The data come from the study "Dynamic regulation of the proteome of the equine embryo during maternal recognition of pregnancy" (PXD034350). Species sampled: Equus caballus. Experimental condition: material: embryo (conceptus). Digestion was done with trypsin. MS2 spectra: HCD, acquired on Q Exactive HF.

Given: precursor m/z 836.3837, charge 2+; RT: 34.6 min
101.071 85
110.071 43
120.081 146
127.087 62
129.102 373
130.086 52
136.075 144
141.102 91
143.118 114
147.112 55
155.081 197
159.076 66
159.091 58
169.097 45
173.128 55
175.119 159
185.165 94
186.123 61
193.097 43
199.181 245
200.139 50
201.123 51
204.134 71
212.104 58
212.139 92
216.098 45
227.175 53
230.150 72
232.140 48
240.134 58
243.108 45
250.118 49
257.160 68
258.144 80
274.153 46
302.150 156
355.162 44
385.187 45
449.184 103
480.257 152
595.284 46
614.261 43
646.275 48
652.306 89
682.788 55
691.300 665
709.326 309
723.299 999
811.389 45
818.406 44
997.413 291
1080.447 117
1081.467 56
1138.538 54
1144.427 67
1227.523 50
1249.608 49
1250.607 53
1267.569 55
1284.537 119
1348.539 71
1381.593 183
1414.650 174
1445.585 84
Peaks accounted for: none made
Matches: no confident match
Measured neutral mass: 1670.753 Da